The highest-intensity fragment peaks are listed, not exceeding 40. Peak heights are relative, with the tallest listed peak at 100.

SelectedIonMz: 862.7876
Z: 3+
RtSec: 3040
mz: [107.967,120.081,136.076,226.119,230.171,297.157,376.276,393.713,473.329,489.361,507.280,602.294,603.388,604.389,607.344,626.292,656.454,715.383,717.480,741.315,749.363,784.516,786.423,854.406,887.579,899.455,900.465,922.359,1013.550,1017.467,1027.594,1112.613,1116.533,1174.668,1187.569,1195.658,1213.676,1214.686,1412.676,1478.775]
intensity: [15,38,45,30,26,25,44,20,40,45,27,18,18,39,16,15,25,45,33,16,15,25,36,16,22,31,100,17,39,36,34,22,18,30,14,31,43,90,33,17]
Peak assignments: y5+ at 626.292; y6+ +D at 741.315; y7+ +I at 854.406; y8+ +Y at 1017.467; y9+ +V at 1116.533; y10+ +A at 1187.569; y12+ +PQ at 1412.676; b4+ at 656.454; b5+ +Q at 784.516; b7+ +NE at 1027.594; b8+ +F at 1174.668; internal PQA at 297.157; immonium F at 120.081; immonium Y at 136.076; intact tag at 230.171
Sequences that fit:
1. (+229.16)-ISLLQNEFPQAVYIDSYNSR 0.99
PTMs: a TMT 6/10/11-plex tag on the N-terminus
Chemical formula: C114[13C]4H181N28[15N]O36
Error: +3.1 ppm
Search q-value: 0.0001
Protein: NADH dehydrogenase [ubiquinone] 1 alpha subcomplex assembly factor 3 (Ndufaf3, O08776)
Observed mass: 2585.341 Da

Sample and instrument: The sample was taken from Rattus norvegicus. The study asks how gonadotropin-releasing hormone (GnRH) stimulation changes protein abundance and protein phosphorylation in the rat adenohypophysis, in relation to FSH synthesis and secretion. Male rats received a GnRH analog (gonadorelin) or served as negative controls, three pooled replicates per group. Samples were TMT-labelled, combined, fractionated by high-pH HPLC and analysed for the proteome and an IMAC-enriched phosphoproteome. Recorded for this sample: material: adenohypophysis; multiplexed conditions: negative control and GnRH (gonadorelin) treated. Proteins were subjected to digestion with trypsin. Mass spectrometer: Q Exactive HF. Fragmentation method: HCD.